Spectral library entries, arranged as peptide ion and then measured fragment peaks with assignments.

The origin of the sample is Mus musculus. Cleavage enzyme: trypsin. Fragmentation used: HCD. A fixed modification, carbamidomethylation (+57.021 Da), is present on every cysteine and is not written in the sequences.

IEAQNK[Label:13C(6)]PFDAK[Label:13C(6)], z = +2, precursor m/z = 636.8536
1) 101.071[13] "immonium Q"
2) 102.055[9] "immonium E"
3) 117.173[2]
4) 120.081[26] "immonium F"
5) 124.040[2]
6) 127.039[10]
7) 127.087[2]
8) 129.066[3]
9) 129.103[2]
10) 135.123[45] "y1-H2O"
11) 136.107[18] "y1-NH3"
12) 141.066[12]
13) 143.082[3]
14) 145.050[5]
15) 153.133[38] "y1"
16) 155.082[5]
17) 159.077[15] "DA-CO internal"
18) 171.077[13]
19) 172.072[9]
20) 173.092[2]
21) 175.119[11]
22) 183.076[9]
23) 186.087[3]
24) 187.071[13] "DA internal"
25) 188.103[5]
26) 197.129[5]
27) 200.103[17] "AQ internal"
28) 206.160[12] "y2-H2O"
29) 215.114[3]
30) 215.139[73] "a2"
31) 224.170[100] "y2"
32) 226.083[3]
33) 232.139[7]
34) 242.114[5]
35) 243.134[75] "b2"
36) 249.165[17] "NK[Label:13C(6)] internal"
37) 261.124[5]
38) 271.140[5]
39) 289.119[5]
40) 299.135[25]
41) 305.571[23]
42) 311.136[6] "EAQ-H2O internal"
43) 312.087[2]
44) 314.147[7] "AQN internal"
45) 314.172[13] "b3"
46) 319.140[9]
47) 329.146[3] "EAQ internal"
48) 331.198[6]
49) 339.197[13] "y3"
50) 343.172[5]
51) 347.168[5]
52) 358.136[5]
53) 360.155[11] "PFD internal"
54) 360.195[7]
55) 385.151[5]
56) 390.719[6]
57) 403.162[2]
58) 431.193[9] "PFDA internal"
59) 431.235[2]
60) 442.173[5]
61) 442.232[5] "b4"
62) 446.237[2]
63) 448.263[2] "AQNK[Label:13C(6)] internal"
64) 460.180[9]
65) 471.267[6] "y8-H2O²⁺"
66) 471.760[5] "y8-NH3²⁺"
67) 486.267[3] "y4"
68) 494.273[3] "K[Label:13C(6)]PFD internal"
69) 498.272[5]
70) 515.790[47] "y9²⁺"
71) 531.271[4]
72) 539.783[37]
73) 556.274[3] "b5"
74) 565.310[10] "y5-H2O"
75) 571.307[12] "y10-H2O²⁺"
76) 580.312[19] "y10²⁺"
77) 583.319[77] "y5"
78) 585.792[2]
79) 593.795[2]
80) 608.315[5]
81) 609.771[5]
82) 613.319[3]
83) 628.344[2] "precursor-NH3²⁺"
84) 699.422[4] "y6-H2O"
85) 717.434[18] "y6"
86) 719.346[5]
87) 780.430[30]
88) 807.407[18]
89) 814.451[5] "y7-NH3"
90) 831.477[32] "y7"
91) 878.448[5]
92) 936.452[3]
93) 942.508[10] "y8-NH3"
94) 959.535[7] "y8"
95) 1013.544[6] "y9-NH3"
96) 1030.572[40] "y9"
97) 1049.533[14] "b9"
98) 1078.556[23]
99) 1120.579[2] "b10"
100) 1159.620[10] "y10"
P(correct): 99%

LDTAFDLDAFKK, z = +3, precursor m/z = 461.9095
1) 101.071[8]
2) 110.071[10]
3) 116.983[4]
4) 120.081[100] "immonium F"
5) 126.055[3]
6) 127.086[5]
7) 129.102[59] "y1-H2O"
8) 130.086[10] "y1-NH3"
9) 135.122[15]
10) 136.076[10]
11) 141.102[4]
12) 144.065[11]
13) 145.097[50]
14) 147.112[15] "y1"
15) 153.133[3]
16) 155.081[5]
17) 156.102[4]
18) 157.133[8]
19) 166.086[5]
20) 169.133[6]
21) 171.076[3]
22) 173.092[26]
23) 173.128[14]
24) 175.119[16]
25) 178.053[4]
26) 183.112[32]
27) 185.165[4]
28) 187.144[7]
29) 189.087[19]
30) 191.118[23]
31) 197.128[5]
32) 199.071[37]
33) 201.123[57] "a2"
34) 215.139[3]
35) 217.082[17]
36) 217.096[4]
37) 219.112[9]
38) 229.118[38] "b2"
39) 233.164[12]
40) 234.124[4]
41) 235.107[8]
42) 242.113[10]
43) 257.197[6] "y2-H2O"
44) 263.102[15]
45) 263.138[25]
46) 269.160[7]
47) 270.108[42] "DTA-H2O internal"
48) 275.207[24] "y2"
49) 276.170[18]
50) 288.118[8] "DTA internal"
51) 294.181[4]
52) 300.153[4] "LDA internal"
53) 304.673[3] "y5²⁺"
54) 305.557[4]
55) 305.580[3]
56) 312.155[6] "b3-H2O"
57) 330.164[6] "b3"
58) 331.186[5]
59) 331.688[6]
60) 334.139[15] "AFD internal"
61) 344.144[9] "DLD internal"
62) 355.197[4]
63) 361.215[4] "y6²⁺"
64) 371.239[3]
65) 380.739[4]
66) 383.192[4] "b4-H2O"
67) 397.255[9]
68) 398.258[12]
69) 415.181[9] "DLDA internal"
70) 417.175[4]
71) 418.728[3] "y7²⁺"
72) 419.229[4]
73) 422.275[15] "y3"
74) 428.215[4]
75) 435.188[6] "DTAF internal"
76) 435.271[3]
77) 445.174[6]
78) 465.281[5]
79) 491.213[4] "FDLD internal"
80) 492.262[16] "y8²⁺"
81) 493.312[26] "y4"
82) 527.781[7] "y9²⁺"
83) 562.249[9]
84) 564.311[3]
85) 564.351[4]
86) 566.290[4]
87) 578.305[4] "y10²⁺"
88) 608.339[30] "y5"
89) 626.814[4] "y11-H2O²⁺"
90) 645.286[4] "b6-H2O"
91) 645.354[3]
92) 661.365[14]
93) 662.420[3]
94) 709.316[3]
95) 721.423[27] "y6"
96) 724.386[5]
97) 818.440[4] "y7-H2O"
98) 836.449[40] "y7"
99) 983.518[34] "y8"
100) 1054.557[11] "y9"
P(correct): 99%

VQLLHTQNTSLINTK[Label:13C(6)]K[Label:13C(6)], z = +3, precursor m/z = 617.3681
1) 101.071[12] "immonium Q"
2) 102.055[8]
3) 104.053[21]
4) 110.072[75] "immonium H"
5) 117.102[57]
6) 129.102[31]
7) 135.122[83] "y1-H2O"
8) 136.076[8]
9) 136.106[13] "y1-NH3"
10) 145.097[26]
11) 153.133[29] "y1"
12) 159.076[8]
13) 171.076[6]
14) 173.092[29]
15) 173.128[43] "SL-CO internal"
16) 175.119[12]
17) 183.113[6] "SL-H2O internal"
18) 186.087[6]
19) 189.069[9]
20) 194.081[11]
21) 199.180[12] "LL-CO internal"
22) 200.139[9] "a2"
23) 201.123[17] "SL internal"
24) 207.113[8]
25) 211.108[39] "b2-NH3"
26) 214.155[8] "QL-CO internal"
27) 216.098[11] "NT internal"
28) 227.175[6] "LL internal"
29) 228.134[100] "b2"
30) 230.113[7] "TQ internal"
31) 236.170[19] "TK[Label:13C(6)] internal"
32) 239.113[10] "HT internal"
33) 240.134[7]
34) 242.149[7] "QL internal"
35) 250.185[19]
36) 251.150[19] "LH internal"
37) 287.247[16] "y2"
38) 301.129[6]
39) 305.567[9]
40) 329.182[6] "INT internal"
41) 332.202[7] "NTK[Label:13C(6)]-H2O internal"
42) 333.186[7]
43) 341.218[21] "b3"
44) 350.213[8] "NTK[Label:13C(6)] internal"
45) 352.197[6] "LHT internal"
46) 361.153[6]
47) 364.234[23] "LLH internal"
48) 384.199[6]
49) 387.246[10]
50) 388.295[15] "y3"
51) 396.166[18]
52) 414.177[20]
53) 465.280[6] "LLHT internal"
54) 479.251[10]
55) 485.312[8] "y4-NH3"
56) 500.328[7]
57) 502.338[41] "y4"
58) 524.282[10]
59) 530.797[7]
60) 531.238[6]
61) 570.300[8]
62) 578.343[9]
63) 591.359[7] "b5"
64) 593.340[8]
65) 608.297[8]
66) 615.422[44] "y5"
67) 657.367[55]
68) 680.372[7]
69) 680.889[7]
70) 681.377[12]
71) 686.431[10]
72) 689.894[32] "y12-H2O²⁺"
73) 698.900[44] "y12²⁺"
74) 704.373[6]
75) 707.382[7]
76) 728.506[21] "y6"
77) 746.437[9] "y13-H2O²⁺"
78) 747.954[7]
79) 755.442[12] "y13²⁺"
80) 773.462[36]
81) 797.485[12]
82) 802.977[11] "y14-H2O²⁺"
83) 803.473[15] "y14-NH3²⁺"
84) 811.985[40] "y14²⁺"
85) 815.539[42] "y7"
86) 820.426[19]
87) 842.395[6]
88) 858.496[12]
89) 867.010[13] "y15-H2O²⁺"
90) 867.504[36] "y15-NH3²⁺"
91) 872.526[6]
92) 876.011[8] "y15²⁺"
93) 916.590[13] "y8"
94) 929.549[26]
95) 934.507[7] "b8"
96) 1030.629[17] "y9"
97) 1060.593[9]
98) 1061.591[10]
99) 1158.685[7] "y10"
100) 1259.735[20] "y11"
P(correct): 99%